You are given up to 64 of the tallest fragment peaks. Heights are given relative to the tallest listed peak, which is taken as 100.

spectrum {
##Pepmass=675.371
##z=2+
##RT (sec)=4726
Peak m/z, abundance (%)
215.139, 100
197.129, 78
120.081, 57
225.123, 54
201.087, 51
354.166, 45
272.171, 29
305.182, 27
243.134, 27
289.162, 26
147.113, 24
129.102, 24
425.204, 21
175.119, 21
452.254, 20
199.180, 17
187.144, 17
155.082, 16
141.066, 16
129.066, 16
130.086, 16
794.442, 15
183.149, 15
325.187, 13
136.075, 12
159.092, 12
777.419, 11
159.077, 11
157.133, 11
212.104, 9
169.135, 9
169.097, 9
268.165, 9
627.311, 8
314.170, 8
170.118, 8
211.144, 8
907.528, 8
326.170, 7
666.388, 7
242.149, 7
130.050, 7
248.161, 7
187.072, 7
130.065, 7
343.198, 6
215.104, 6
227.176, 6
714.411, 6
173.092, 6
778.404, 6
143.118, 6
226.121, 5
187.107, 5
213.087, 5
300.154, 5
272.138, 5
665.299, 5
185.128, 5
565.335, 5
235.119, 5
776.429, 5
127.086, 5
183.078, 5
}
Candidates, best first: {"ELEAIQTLFGTK": "99%"}
Modifications: none | Formula: C61H100N14O20 | Theoretical neutral mass: 1348.7238 Da | Share of listed intensity explained: 59% | Bond coverage: 9 of 11 | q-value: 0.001 | From protein: 3-oxoacyl-[acyl-carrier-protein] synthase 1 (fabB, A0AAP4N1E9) | Protein positions: 306-317 | Residues whose order the peaks leave open: E1-L2, E3-A4
Matched peaks:
  147.113 y1
  248.161 y2
  305.182 y3
  452.254 y4
  565.335 y5
  666.388 y6
  794.442 y7
  907.528 y8
  243.134 b2
  129.102 y1-H2O
  130.086 y1-NH3
  776.429 y7-H2O
  777.419 y7-NH3
  225.123 b2-H2O
  354.166 b3-H2O
  425.204 b4-H2O
  215.139 a2
  141.066 internal GT-H2O
  157.133 internal AI-CO
  159.077 internal GT
  173.092 internal EA-CO
  183.078 internal EA-H2O
  185.128 internal AI
  201.087 internal EA
  242.149 internal IQ
  314.170 internal LEA
  325.187 internal IQT-H2O
  343.198 internal IQT
  120.081 immonium F

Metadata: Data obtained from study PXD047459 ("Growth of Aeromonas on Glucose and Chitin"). Species in the dataset: Aeromonas bestiarum and Aeromonas rivuli. The digest was prepared with trypsin. The instrument was Q Exactive HF, and the fragmentation method was HCD.